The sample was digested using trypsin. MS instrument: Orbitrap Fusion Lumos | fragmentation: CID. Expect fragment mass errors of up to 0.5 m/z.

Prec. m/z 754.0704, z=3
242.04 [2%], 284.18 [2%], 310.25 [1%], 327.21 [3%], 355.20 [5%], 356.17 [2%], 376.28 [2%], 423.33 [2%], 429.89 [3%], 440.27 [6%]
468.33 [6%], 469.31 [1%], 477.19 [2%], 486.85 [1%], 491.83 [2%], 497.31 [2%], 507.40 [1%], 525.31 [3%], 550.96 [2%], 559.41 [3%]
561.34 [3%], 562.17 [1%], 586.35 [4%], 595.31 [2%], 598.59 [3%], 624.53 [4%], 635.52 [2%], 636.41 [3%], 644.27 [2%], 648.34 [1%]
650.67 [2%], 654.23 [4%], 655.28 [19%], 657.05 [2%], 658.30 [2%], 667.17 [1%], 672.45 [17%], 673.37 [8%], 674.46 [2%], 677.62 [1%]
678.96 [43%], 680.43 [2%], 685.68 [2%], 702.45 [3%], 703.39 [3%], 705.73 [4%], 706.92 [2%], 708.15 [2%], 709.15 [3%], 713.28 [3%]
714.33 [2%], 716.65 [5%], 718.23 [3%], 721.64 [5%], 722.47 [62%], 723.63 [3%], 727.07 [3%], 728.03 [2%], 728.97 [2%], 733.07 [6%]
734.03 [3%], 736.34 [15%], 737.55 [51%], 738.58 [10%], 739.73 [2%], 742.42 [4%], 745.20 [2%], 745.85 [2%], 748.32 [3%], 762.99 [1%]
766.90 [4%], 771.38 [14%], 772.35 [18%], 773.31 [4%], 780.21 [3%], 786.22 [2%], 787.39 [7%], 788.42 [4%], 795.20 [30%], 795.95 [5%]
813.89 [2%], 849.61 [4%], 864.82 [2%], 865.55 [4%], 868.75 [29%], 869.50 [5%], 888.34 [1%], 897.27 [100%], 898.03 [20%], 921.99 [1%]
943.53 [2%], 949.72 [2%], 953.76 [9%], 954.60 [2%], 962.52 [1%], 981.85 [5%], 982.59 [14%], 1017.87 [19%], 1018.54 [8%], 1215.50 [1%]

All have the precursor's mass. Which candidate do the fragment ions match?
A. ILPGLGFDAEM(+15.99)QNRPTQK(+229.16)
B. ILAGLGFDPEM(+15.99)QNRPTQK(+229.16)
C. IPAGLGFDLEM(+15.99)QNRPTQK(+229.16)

B, peptide ILAGLGFDPEM(+15.99)QNRPTQK(+229.16). Ion types: b and y; matched: 9 for A, 19 for B and 9 for C.

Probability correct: 99%
Peak assignments: 897.27 = y13^2, 737.55 = y10^2, 678.96 = y16^3, 795.20 = y11^2, 868.75 = y12^2, 1017.87 = y16^2, 655.28 = y15^3, 672.45 = b7, 771.38 = b14-NH3^2 or b14-H2O^2, 953.76 = y14^2, 673.37 = b7 M+1, 787.39 = b8, 468.33 = b5, 355.20 = b4, 788.42 = b8 M+1, 525.31 = b6, 702.45 = y4, 376.28 = y1, 356.17 = b4 M+1, 469.31 = b5 M+1